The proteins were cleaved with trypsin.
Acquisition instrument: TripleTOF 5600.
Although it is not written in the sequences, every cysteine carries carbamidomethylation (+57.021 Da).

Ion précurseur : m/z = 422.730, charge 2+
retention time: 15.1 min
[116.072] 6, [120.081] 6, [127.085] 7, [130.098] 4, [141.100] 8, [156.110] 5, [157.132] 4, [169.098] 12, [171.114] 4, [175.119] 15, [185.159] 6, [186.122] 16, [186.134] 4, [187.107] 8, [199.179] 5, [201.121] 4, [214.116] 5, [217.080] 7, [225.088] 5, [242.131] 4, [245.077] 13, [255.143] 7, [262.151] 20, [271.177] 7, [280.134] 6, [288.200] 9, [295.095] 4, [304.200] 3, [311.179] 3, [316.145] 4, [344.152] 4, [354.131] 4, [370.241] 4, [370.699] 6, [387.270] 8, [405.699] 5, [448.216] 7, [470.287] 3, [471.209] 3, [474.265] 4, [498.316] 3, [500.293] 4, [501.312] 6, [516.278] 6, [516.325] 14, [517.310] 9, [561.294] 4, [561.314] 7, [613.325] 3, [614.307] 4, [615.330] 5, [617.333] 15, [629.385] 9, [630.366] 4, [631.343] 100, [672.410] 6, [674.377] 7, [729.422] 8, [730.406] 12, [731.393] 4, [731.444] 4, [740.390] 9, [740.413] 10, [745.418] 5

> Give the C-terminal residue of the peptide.
That is arginine (R).

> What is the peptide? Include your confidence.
{"NVDEVLR": "95%"}

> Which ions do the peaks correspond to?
{"631.343": "y5", "186.122": "a2", "175.119": "y1", "730.406": "y6", "288.200": "y2", "387.270": "y3", "271.177": "y2-17", "214.116": "b2", "370.241": "y3-17", "614.307": "y5-17", "613.325": "y5-18"}

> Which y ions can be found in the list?
y1, y2, y3, y5 and y6.

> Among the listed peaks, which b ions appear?
b2.

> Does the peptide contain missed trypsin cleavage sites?
Zero.

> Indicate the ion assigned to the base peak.
What appears at m/z 631.343 is y5, namely the last 5 residues (DEVLR), charge 1+.